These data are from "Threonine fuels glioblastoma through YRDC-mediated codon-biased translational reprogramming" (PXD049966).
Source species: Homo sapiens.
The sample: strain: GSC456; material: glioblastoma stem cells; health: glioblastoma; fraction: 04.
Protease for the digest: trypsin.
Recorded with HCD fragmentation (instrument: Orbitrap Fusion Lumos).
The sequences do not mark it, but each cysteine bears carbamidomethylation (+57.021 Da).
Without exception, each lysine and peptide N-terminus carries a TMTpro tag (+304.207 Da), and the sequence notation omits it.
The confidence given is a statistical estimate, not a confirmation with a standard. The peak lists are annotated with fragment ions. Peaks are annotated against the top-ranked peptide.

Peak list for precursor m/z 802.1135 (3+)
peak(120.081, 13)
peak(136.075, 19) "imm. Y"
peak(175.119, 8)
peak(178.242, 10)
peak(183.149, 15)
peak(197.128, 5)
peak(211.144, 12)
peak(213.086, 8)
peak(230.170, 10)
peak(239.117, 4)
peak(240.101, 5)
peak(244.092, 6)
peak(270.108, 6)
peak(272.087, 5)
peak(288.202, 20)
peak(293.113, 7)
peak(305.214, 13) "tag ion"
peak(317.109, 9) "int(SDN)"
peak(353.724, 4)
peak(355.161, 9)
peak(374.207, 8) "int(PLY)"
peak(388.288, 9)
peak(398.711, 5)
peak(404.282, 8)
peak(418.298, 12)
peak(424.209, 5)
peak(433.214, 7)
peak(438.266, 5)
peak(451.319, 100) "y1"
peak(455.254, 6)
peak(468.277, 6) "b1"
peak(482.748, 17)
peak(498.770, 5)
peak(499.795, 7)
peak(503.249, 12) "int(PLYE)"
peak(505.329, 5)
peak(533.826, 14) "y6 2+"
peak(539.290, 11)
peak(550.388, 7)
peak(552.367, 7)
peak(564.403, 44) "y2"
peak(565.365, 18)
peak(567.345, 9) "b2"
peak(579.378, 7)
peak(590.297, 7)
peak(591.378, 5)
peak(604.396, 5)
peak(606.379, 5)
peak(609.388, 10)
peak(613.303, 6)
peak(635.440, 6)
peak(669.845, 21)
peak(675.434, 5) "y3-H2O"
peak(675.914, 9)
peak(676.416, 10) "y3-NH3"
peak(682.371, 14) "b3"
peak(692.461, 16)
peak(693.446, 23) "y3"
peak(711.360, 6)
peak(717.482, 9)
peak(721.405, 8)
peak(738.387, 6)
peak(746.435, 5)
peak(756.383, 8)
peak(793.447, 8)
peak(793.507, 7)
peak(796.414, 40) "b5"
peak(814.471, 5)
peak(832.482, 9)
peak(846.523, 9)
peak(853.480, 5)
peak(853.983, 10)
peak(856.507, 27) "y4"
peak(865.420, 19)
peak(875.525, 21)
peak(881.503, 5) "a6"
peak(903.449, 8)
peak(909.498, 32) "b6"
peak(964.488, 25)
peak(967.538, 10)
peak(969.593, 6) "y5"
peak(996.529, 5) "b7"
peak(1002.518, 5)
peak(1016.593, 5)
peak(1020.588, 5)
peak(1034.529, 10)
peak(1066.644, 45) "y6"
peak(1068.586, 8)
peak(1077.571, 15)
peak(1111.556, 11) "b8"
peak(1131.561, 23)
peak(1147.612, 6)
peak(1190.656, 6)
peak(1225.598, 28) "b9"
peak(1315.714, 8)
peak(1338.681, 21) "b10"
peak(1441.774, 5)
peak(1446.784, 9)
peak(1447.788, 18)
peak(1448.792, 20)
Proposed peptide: YVDGGISDNLPLYELK
Assignment confidence: 99%
Modifications: only the fixed ones | Molecular formula: C98[13C]14H176N20[15N]4O33 | Theoretical neutral mass: 2403.3183 Da | Precursor error: +0.2 ppm | Share of listed intensity explained: 42% | Bond coverage: 14 of 15 | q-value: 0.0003 | Observed mass: 2403.319 Da